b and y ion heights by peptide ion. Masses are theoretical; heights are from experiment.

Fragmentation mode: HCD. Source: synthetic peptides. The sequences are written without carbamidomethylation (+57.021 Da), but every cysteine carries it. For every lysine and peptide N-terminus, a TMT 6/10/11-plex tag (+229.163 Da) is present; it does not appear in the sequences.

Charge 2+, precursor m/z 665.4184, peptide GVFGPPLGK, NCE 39
(287.192 72) b1+
(322.221 6) y4++
(370.747 18) y5++
(376.276 27) y1+
(386.260 100) b2+
(433.297 52) y2+
(533.328 52) b3+
(546.381 9) y3+
(590.350 64) b4+
(643.434 34) y4+
(687.403 8) b5+
(740.487 55) y5+
(797.508 37) y6+
(897.540 6) b7+
(944.577 21) y7+
(954.561 4) b8+
(1043.645 3) y8+

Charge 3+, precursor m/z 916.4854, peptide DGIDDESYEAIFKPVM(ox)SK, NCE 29
(345.197 15) b1+
(376.276 31) y1+
(463.308 8) y2+
(582.365 8) y6++
(630.330 31) b4+
(655.899 15) y7++
(745.357 38) b5+
(806.464 38) y5+
(874.399 8) b6+
(961.431 15) b7+
(971.496 100) b13++
(1059.563 15) y14++
(1253.537 23) b9+
(1324.574 31) b10+
(1437.658 15) b11+

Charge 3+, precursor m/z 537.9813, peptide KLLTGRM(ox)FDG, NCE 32
(191.066 30) y2+
(294.218 83) b1++
(338.135 9) y3+
(350.760 87) b2++
(407.302 100) b3++
(457.826 39) b4++
(486.336 17) b5++
(564.387 9) b6++
(698.293 4) y6+
(799.340 9) y7+
(912.424 4) y8+

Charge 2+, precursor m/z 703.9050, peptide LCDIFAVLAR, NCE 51
(175.119 50) y1+
(246.156 8) y2+
(343.254 18) b1+
(359.240 5) y3+
(458.309 3) y4+
(503.285 9) b2+
(529.346 3) y5+
(618.312 100) b3+
(676.414 2) y6+
(731.396 27) b4+
(789.498 5) y7+
(878.464 13) b5+
(949.501 4) b6+

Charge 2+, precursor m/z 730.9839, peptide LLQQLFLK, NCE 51
(343.254 100) b1+
(376.276 30) y1+
(456.338 48) b2+
(489.360 16) y2+
(584.397 40) b3+
(636.428 9) y3+
(712.456 24) b4+
(749.512 3) y4+
(825.540 4) b5+

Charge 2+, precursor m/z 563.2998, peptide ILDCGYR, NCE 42
(175.119 60) y1+
(338.182 4) y2+
(343.254 46) b1+
(395.204 9) y3+
(456.338 27) b2+
(555.234 100) y4+
(571.365 66) b3+
(670.261 7) y5+
(731.396 11) b4+
(783.345 14) y6+
(788.417 24) b5+

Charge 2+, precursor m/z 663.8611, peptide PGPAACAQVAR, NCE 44
(175.119 100) y1+
(246.156 15) y2+
(327.223 4) b1+
(345.224 11) y3+
(384.244 47) b2+
(472.243 2) y9++
(473.283 8) y4+
(481.297 3) b3+
(544.320 15) y5+
(552.334 43) b4+
(623.371 54) b5+
(704.351 11) y6+
(775.388 12) y7+
(783.402 36) b6+
(846.425 6) y8+
(854.439 29) b7+
(943.478 26) y9+
(982.498 31) b8+
(1000.499 27) y10+
(1081.566 8) b9+

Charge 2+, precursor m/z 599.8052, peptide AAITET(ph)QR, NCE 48
(175.119 92) y1+
(301.207 53) b1+
(303.178 25) y2+
(372.244 100) b2+
(485.328 57) b3+
(586.376 27) b4+
(715.419 12) b5+

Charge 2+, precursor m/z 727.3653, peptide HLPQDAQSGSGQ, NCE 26
(147.076 26) y1+
(204.098 17) y2+
(291.130 17) y3+
(367.229 14) b1+
(435.183 34) y5+
(446.248 16) b6++
(480.313 88) b2+
(510.277 32) b7++
(553.793 28) b8++
(625.820 48) b10++
(654.331 38) b11++
(820.451 43) b5+
(891.489 44) b6+
(974.417 49) y10+
(1019.547 100) b7+
(1106.579 28) b8+
(1163.601 18) b9+